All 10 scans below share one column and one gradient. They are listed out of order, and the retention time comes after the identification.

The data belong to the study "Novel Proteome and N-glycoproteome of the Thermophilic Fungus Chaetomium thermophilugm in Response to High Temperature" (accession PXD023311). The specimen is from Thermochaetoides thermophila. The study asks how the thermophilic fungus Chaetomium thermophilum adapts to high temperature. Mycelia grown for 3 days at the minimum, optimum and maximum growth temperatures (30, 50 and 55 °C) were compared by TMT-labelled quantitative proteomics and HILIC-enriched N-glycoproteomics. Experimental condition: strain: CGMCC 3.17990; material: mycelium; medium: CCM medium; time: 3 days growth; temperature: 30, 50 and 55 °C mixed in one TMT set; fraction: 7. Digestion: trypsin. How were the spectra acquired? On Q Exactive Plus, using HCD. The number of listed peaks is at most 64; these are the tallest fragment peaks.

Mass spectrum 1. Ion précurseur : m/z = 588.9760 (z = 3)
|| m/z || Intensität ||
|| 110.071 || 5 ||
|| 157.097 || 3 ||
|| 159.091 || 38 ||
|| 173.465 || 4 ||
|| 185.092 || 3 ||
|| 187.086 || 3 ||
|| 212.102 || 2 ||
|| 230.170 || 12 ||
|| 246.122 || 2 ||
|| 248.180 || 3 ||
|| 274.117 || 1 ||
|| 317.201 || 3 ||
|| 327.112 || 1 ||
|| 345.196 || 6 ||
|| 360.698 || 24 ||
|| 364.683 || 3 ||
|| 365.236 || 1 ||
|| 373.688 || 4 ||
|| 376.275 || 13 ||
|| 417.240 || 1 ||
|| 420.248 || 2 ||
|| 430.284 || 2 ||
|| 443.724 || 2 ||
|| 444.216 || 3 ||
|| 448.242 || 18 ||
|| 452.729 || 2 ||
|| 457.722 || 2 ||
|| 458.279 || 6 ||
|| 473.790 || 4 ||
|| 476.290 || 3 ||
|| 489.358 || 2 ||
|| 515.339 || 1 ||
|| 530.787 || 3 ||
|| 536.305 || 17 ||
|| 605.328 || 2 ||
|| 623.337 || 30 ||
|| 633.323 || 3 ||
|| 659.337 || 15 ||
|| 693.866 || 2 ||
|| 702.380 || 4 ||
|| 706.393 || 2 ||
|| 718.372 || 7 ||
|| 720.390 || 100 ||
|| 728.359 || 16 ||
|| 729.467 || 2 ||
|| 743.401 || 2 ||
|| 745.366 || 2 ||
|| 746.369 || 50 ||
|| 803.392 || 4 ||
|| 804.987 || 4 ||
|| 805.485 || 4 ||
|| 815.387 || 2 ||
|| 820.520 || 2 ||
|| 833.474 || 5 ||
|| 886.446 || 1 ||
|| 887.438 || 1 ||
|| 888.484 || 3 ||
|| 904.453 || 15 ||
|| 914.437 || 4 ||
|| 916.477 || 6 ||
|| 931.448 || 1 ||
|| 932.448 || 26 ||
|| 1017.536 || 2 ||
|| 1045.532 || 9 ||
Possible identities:
1) [+229.1629]-SMPNSWLPSC[+57.0215]K[+229.1629]	very high
Fragment assignments:
157.097: int PS-CO
159.091: W immonium
185.092: int PS
212.102: int PN
230.170: whole tag
246.122: int SW-CO
274.117: int SW
317.201: b_1
360.698: y_4++
376.275: y_1
417.240: y_5++
420.248: a_2
448.242: b_2
536.305: y_2
605.328: y_3-H2O
623.337: y_3
659.337: b_4
702.380: y_4-H2O
718.372: a_5
720.390: y_4
728.359: b_5-H2O
746.369: b_5
833.474: y_5
904.453: a_6
914.437: b_6-H2O
932.448: b_6
1017.536: a_7
1045.532: b_7
RT: 25.1 min

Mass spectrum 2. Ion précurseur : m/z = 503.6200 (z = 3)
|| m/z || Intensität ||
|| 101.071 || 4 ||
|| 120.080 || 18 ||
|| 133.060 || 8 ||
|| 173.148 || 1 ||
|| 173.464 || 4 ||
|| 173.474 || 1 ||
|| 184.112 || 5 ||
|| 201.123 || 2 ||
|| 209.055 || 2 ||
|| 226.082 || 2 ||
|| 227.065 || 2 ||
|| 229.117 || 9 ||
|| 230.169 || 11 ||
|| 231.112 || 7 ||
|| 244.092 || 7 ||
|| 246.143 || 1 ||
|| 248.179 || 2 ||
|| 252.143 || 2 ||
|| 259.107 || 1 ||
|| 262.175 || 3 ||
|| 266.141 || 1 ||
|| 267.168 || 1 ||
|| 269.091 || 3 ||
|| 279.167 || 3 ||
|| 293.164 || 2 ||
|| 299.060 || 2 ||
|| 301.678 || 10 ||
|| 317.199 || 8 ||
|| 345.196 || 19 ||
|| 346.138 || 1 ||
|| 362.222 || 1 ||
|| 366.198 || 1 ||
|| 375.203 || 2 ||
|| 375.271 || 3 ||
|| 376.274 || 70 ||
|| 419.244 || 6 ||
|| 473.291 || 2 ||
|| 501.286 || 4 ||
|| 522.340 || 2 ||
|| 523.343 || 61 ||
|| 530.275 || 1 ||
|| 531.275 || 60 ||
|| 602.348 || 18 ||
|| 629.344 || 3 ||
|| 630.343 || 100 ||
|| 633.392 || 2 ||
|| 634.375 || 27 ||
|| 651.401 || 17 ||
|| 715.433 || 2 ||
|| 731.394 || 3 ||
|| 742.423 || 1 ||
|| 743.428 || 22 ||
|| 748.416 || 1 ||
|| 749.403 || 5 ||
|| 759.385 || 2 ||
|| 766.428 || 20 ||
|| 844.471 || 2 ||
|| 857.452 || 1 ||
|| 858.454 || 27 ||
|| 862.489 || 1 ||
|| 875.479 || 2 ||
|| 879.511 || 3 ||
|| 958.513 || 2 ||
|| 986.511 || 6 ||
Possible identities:
1) [+229.1629]-DWVLDQFK[+229.1629]	very high
Fragment assignments:
101.071: Q immonium
120.080: F immonium
201.123: int LD-CO
229.117: int LD
230.169: whole tag
244.092: int DQ
262.175: y_2++
317.199: a_1
345.196: b_1
375.203: y_4-NH3++
376.274: y_1
523.343: y_2
531.275: b_2
602.348: a_3
630.343: b_3
633.392: y_3-H2O
634.375: y_3-NH3
651.401: y_3
715.433: a_4
743.428: b_4
748.416: y_4-H2O
749.403: y_4-NH3
766.428: y_4
858.454: b_5
862.489: y_5-NH3
879.511: y_5
958.513: a_6
986.511: b_6
RT: 31.2 min

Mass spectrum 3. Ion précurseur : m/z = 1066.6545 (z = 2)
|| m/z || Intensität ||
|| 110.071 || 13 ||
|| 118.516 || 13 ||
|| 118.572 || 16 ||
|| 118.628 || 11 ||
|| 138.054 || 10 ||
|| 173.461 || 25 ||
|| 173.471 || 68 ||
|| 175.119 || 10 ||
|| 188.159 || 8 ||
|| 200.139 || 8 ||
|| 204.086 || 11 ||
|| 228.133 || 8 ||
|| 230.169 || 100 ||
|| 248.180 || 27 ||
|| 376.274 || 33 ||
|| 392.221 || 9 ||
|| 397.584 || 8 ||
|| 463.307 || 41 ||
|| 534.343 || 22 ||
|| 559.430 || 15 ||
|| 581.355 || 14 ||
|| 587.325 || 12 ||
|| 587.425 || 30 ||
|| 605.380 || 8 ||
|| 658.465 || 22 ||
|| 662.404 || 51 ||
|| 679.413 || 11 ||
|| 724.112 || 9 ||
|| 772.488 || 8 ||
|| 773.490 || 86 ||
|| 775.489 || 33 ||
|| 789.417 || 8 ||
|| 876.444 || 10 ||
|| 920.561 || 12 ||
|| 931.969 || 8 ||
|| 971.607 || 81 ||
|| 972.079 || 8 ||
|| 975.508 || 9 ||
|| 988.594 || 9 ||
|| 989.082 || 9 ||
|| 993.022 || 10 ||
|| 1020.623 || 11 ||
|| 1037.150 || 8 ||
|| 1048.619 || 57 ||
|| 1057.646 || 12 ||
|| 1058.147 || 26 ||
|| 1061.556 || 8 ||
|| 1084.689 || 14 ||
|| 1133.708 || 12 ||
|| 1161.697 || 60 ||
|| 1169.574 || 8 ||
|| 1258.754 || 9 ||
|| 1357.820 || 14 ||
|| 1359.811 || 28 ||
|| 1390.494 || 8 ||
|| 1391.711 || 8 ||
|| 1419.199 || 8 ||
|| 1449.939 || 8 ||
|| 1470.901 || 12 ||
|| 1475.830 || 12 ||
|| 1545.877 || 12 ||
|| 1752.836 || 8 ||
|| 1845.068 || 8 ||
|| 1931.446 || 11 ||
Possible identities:
1) [+229.1629]-K[+229.1629]ADFQLPVIGAASK[+229.1629]	very high
Fragment assignments:
230.169: whole tag
376.274: y_1
463.307: y_2
534.343: y_3
559.430: a_1
587.425: b_1
605.380: y_4
658.465: b_2
662.404: y_5
679.413: b_8++
773.490: b_3
775.489: y_6
920.561: b_4
971.607: y_8
1020.623: a_5
1048.619: b_5
1057.646: precursor-H2O++
1058.147: precursor-NH3++
1084.689: y_9
1133.708: a_6
1161.697: b_6
1258.754: b_7
1357.820: b_8
1359.811: y_11
1470.901: b_9
1545.877: y_13
RT: 26.0 min

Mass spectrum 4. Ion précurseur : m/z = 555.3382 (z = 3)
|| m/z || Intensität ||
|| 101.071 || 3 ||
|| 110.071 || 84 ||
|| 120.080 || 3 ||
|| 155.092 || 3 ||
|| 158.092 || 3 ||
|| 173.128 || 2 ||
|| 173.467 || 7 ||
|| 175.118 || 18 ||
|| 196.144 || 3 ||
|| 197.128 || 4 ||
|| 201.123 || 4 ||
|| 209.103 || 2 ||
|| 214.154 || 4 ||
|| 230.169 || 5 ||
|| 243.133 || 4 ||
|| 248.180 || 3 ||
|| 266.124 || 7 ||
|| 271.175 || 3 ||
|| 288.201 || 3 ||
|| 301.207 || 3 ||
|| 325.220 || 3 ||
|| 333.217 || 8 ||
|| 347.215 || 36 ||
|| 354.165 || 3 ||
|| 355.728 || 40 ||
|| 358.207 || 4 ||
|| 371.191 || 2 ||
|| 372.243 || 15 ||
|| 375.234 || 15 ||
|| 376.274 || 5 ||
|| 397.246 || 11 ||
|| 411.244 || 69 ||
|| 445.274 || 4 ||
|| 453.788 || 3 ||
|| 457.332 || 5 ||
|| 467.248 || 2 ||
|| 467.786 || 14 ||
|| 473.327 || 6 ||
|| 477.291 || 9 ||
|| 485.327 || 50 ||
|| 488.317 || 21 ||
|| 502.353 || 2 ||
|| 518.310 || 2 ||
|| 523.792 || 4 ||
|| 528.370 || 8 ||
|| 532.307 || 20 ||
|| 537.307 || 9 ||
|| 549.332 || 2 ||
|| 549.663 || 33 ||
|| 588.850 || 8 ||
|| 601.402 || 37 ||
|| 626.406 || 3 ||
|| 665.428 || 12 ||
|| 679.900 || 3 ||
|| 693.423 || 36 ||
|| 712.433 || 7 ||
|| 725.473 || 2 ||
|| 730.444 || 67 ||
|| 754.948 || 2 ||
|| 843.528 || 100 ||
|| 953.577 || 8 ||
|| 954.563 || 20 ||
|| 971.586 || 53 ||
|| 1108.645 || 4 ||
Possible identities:
1) [+229.1629]-AALAHQLELLSIR	very high
Fragment assignments:
101.071: Q immonium
110.071: H immonium
158.092: y_1-NH3
173.128: int LS-CO
175.118: y_1
201.123: int LS
209.103: int AH
230.169: whole tag
243.133: int LE
266.124: int HQ
271.175: y_2-NH3
288.201: y_2
301.207: b_1
347.215: b_5++
358.207: y_3-NH3
371.191: int QLE
372.243: b_2
375.234: y_3
411.244: b_6++
457.332: a_3
467.786: b_7++
477.291: y_8-H2O++
485.327: b_3
488.317: y_4
523.792: b_8-NH3++
532.307: b_8++
549.332: precursor-H2O+++
549.663: precursor-NH3+++
588.850: b_9++
601.402: y_5
665.428: a_5
679.900: b_11-H2O++
693.423: b_5
712.433: y_6-H2O
730.444: y_6
843.528: y_7
953.577: y_8-H2O
954.563: y_8-NH3
971.586: y_8
1108.645: y_9
RT: 28.4 min

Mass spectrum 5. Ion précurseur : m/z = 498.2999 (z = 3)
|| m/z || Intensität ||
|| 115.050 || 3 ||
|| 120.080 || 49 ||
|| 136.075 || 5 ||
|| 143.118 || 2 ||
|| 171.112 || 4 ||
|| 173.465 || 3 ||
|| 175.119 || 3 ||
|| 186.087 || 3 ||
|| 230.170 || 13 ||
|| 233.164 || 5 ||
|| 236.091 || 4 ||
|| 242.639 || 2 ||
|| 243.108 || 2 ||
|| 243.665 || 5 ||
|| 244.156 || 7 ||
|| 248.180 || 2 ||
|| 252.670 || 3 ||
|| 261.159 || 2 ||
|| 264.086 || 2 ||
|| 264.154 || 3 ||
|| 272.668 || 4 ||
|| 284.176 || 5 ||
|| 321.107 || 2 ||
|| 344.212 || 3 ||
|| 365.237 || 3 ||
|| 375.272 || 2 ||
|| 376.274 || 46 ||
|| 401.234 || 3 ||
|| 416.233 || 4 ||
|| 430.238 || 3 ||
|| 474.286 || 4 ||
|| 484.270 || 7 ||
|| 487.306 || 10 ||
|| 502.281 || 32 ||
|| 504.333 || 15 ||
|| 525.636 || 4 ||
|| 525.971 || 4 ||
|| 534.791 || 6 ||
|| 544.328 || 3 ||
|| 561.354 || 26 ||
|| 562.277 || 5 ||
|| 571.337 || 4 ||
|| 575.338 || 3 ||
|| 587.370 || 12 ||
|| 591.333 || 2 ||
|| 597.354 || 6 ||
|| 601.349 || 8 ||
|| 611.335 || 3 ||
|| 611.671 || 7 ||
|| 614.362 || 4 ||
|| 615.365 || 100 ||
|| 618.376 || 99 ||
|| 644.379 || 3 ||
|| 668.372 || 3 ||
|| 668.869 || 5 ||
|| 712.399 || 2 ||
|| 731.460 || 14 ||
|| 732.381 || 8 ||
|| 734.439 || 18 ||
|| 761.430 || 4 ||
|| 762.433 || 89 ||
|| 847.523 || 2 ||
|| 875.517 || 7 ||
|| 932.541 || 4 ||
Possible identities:
1) [+229.1629]-NGTLFLGGQK[+229.1629]	very high
Fragment assignments:
115.050: int GG
120.080: F immonium
143.118: int LG-CO
171.112: int LG
186.087: int GQ
230.170: whole tag
233.164: int LF-CO
243.108: int GGQ
244.156: y_2-NH3++
252.670: y_2++
261.159: int LF
272.668: y_3-NH3++
344.212: b_1
376.274: y_1
401.234: b_2
474.286: a_3
484.270: b_3-H2O
487.306: y_2-NH3
502.281: b_3
504.333: y_2
544.328: y_3-NH3
561.354: y_3
575.338: y_9++
587.370: a_4
597.354: b_4-H2O
601.349: y_4-NH3
615.365: b_4
618.376: y_4
731.460: y_5
734.439: a_5
762.433: b_5
847.523: a_6
875.517: b_6
932.541: b_7
RT: 22.4 min

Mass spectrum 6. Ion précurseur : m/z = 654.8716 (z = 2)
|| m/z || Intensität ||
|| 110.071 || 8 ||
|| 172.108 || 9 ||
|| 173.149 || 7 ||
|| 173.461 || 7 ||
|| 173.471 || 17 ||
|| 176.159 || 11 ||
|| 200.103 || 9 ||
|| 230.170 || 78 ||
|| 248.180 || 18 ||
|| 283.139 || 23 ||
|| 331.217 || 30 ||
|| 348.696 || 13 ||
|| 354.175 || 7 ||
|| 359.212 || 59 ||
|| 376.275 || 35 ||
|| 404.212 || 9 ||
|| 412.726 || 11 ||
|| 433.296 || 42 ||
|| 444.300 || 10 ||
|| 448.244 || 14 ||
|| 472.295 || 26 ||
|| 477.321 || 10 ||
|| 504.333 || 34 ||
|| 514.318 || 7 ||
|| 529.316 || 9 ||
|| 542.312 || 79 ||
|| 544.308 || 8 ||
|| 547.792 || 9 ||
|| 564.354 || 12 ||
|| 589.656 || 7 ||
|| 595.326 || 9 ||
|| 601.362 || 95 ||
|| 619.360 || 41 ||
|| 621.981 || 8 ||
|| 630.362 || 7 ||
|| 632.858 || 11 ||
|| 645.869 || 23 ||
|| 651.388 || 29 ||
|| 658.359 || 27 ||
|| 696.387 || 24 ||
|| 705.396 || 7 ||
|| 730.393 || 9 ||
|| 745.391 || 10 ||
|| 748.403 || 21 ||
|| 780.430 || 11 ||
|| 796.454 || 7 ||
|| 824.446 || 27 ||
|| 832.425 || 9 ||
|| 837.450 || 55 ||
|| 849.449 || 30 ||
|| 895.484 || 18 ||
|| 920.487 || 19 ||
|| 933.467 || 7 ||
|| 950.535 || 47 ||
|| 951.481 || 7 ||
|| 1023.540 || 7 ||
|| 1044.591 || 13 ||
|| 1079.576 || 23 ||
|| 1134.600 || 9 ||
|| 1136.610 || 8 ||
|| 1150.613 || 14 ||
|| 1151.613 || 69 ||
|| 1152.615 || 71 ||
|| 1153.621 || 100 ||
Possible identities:
1) [+229.1629]-EIGESSTK[+229.1629]	very high
Fragment assignments:
230.170: whole tag
331.217: a_1
359.212: b_1
376.275: y_1
444.300: a_2
472.295: b_2
477.321: y_2
529.316: b_3
564.354: y_3
630.362: a_4
645.869: precursor-H2O++
651.388: y_4
658.359: b_4
745.391: b_5
780.430: y_5
832.425: b_6
837.450: y_6
933.467: b_7
950.535: y_7
RT: 11.6 min

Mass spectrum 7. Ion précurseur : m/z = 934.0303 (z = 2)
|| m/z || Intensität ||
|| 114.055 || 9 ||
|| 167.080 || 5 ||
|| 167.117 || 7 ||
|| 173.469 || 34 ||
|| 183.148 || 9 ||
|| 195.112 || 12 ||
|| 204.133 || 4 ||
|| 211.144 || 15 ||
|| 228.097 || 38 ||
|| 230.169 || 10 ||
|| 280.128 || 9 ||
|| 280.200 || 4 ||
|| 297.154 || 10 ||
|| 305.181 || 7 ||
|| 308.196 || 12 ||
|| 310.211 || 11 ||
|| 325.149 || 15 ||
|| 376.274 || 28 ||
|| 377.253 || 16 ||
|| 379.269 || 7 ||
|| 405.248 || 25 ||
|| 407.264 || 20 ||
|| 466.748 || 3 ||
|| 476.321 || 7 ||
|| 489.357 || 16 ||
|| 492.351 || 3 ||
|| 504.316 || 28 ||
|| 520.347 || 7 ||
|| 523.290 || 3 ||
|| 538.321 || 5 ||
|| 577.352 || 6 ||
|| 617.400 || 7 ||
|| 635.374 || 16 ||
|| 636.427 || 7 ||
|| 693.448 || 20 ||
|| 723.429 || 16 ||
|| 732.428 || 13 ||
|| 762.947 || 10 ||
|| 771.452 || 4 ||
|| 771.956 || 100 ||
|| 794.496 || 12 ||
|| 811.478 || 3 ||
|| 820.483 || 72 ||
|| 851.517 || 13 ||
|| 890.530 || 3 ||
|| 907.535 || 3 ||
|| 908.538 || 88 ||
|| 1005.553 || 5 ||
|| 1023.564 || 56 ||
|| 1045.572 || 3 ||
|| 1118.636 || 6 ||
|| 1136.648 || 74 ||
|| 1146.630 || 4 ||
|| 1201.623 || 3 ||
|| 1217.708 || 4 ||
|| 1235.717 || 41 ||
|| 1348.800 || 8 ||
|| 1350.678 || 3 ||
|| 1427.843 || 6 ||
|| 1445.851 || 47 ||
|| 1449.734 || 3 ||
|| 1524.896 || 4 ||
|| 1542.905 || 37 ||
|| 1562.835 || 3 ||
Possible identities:
1) [+42.0106]-ANPPPIVLDGGTGFLK[+229.1629]	very high
Fragment assignments:
114.055: b_1
167.117: int PP-CO
183.148: int PI-CO
195.112: int PP
211.144: int PI
228.097: b_2
230.169: whole tag
297.154: a_3
308.196: int PPI
310.211: int PIV
325.149: b_3
376.274: y_1
405.248: int PPPI
407.264: int PPIV
489.357: y_2
504.316: int PPPIV
520.347: int PPIVL
538.321: int PIVLD
617.400: int PPPIVL
635.374: int PPIVLD
636.427: y_3
693.448: y_4
723.429: y_12++
762.947: y_13-H2O++
771.956: y_13++
794.496: y_5
811.478: y_14-H2O++
820.483: y_14++
851.517: y_6
890.530: y_7-H2O
908.538: y_7
1005.553: y_8-H2O
1023.564: y_8
1118.636: y_9-H2O
1136.648: y_9
1217.708: y_10-H2O
1235.717: y_10
1348.800: y_11
1427.843: y_12-H2O
1445.851: y_12
1524.896: y_13-H2O
1542.905: y_13
RT: 33.3 min

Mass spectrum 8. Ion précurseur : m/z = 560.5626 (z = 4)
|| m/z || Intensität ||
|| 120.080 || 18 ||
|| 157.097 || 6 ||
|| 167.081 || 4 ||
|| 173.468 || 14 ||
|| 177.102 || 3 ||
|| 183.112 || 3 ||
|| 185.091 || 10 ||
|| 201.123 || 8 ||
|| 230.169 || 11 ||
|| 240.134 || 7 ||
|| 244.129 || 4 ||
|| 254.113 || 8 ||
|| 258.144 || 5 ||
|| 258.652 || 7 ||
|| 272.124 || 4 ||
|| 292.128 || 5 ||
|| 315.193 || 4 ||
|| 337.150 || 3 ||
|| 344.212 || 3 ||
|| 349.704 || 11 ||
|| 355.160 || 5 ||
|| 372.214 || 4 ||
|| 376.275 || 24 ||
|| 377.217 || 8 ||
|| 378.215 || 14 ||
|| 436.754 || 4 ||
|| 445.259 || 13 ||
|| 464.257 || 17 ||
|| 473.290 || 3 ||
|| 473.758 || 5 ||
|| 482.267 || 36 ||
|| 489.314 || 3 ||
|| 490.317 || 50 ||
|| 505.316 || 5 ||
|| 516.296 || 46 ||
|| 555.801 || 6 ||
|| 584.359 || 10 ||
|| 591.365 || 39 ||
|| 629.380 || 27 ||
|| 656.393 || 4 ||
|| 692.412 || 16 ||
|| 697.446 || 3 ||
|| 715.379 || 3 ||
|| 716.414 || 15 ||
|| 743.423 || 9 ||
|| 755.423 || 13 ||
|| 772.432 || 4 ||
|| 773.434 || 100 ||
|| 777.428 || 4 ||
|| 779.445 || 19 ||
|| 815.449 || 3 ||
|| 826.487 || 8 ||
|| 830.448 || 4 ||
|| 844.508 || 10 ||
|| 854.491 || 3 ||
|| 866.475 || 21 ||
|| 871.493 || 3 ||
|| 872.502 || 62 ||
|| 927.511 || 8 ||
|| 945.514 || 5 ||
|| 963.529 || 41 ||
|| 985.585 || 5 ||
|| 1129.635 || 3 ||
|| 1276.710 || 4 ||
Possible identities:
1) [+229.1629]-NTALSGVISGFPSSTTNK[+229.1629]	very high
Fragment assignments:
120.080: F immonium
157.097: int GV
167.081: int PS-H2O
183.112: int LS-H2O
185.091: int PS
201.123: int LS
230.169: whole tag
240.134: int LSG-H2O
244.129: int SGV
254.113: int PSS-H2O
258.144: int LSG
272.124: int PSS
292.128: int SGF
344.212: b_1
376.275: y_1
445.259: b_2
473.290: y_2-NH3
473.758: y_7-NH3++
482.267: y_7++
490.317: y_2
516.296: b_3
555.801: y_8++
591.365: y_3
629.380: b_4
692.412: y_4
716.414: b_5
755.423: b_6-H2O
773.434: b_6
779.445: y_5
844.508: a_7
854.491: b_7-H2O
866.475: y_6
872.502: b_7
945.514: y_7-H2O
963.529: y_7
985.585: b_8
1129.635: b_10
1276.710: b_11
RT: 26.2 min

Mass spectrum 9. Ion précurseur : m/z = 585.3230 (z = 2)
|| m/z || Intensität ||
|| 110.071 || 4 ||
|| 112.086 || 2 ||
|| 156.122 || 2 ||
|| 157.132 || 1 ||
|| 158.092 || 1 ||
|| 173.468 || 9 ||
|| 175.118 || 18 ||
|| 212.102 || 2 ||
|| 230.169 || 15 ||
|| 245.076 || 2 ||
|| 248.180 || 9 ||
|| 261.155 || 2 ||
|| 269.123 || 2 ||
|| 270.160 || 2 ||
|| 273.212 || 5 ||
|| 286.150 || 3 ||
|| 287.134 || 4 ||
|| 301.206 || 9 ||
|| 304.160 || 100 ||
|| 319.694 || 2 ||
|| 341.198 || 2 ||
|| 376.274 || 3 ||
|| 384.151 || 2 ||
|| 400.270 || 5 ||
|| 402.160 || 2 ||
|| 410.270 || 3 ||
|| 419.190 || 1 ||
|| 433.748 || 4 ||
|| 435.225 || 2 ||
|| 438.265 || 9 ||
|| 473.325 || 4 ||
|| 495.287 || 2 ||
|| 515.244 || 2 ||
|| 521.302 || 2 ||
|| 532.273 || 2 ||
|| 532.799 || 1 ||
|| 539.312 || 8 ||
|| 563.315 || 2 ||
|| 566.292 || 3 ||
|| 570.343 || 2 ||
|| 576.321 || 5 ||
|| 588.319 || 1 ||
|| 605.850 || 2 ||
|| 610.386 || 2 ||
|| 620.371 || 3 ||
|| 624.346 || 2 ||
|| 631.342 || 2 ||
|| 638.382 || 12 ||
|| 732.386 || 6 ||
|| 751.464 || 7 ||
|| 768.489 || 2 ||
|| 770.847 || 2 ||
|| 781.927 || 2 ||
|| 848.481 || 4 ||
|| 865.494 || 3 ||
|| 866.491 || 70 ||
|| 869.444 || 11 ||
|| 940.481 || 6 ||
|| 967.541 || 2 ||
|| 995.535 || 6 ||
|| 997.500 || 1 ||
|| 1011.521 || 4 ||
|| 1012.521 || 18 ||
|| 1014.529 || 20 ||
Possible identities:
1) [+229.1629]-AHTVLDER	high
Fragment assignments:
110.071: H immonium
112.086: R-NH3 immonium
158.092: y_1-NH3
175.118: y_1
230.169: whole tag
245.076: int DE
273.212: a_1
286.150: y_2-H2O
287.134: y_2-NH3
301.206: b_1
304.160: y_2
319.694: b_4++
402.160: y_3-NH3
410.270: a_2
419.190: y_3
433.748: b_6++
435.225: y_7++
438.265: b_2
515.244: y_4-NH3
521.302: b_3-H2O
532.273: y_4
539.312: b_3
576.321: precursor-H2O++
610.386: a_4
620.371: b_4-H2O
631.342: y_5
638.382: b_4
732.386: y_6
751.464: b_5
848.481: b_6-H2O
866.491: b_6
869.444: y_7
967.541: a_7
995.535: b_7
RT: 9.5 min

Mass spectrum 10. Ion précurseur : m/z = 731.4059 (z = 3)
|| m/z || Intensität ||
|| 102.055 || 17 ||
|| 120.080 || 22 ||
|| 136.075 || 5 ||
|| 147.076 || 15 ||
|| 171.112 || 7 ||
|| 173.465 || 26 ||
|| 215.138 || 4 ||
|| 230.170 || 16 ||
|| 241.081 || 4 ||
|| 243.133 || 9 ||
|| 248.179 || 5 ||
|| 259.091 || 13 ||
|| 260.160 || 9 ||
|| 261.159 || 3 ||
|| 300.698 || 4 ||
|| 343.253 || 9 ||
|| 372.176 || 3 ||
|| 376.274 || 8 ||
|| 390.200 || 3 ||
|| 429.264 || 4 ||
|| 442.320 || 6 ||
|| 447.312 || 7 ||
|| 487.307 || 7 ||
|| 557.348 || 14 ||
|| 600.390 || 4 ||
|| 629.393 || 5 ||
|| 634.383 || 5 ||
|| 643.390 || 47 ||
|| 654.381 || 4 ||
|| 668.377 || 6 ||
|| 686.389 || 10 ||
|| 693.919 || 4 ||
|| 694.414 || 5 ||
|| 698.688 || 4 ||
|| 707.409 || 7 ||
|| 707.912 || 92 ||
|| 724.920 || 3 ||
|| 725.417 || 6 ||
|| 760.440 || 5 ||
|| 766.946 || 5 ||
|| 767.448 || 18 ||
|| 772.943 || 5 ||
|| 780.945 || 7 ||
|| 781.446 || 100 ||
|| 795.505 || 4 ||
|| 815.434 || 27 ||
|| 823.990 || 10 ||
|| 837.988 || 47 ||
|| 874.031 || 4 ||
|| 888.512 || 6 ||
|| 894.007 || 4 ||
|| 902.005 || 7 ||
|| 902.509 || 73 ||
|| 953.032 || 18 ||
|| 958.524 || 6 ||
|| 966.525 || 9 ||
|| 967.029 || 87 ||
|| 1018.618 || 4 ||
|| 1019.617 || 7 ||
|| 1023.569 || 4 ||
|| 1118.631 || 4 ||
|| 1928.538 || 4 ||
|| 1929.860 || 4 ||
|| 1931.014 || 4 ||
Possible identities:
1) [+229.1629]-LVDEELK[+229.1629]EFIEELGA	very high
Fragment assignments:
102.055: E immonium
120.080: F immonium
147.076: y_2
171.112: int LG
215.138: int EL-CO
230.170: whole tag
241.081: int EE-H2O
243.133: int EL
259.091: int EE
260.160: y_3
261.159: int FI
343.253: b_1
372.176: int EEL
390.200: int EFI
442.320: b_2
487.307: int K[+229.1629]E
557.348: b_3
600.390: int ELK[+229.1629]
634.383: b_7-H2O++
643.390: b_7++
668.377: b_4-H2O
686.389: b_4
707.912: b_8++
781.446: b_9++
815.434: b_5
837.988: b_10++
902.509: b_11++
958.524: b_12-NH3++
967.029: b_12++
1023.569: b_13++
RT: 38.1 min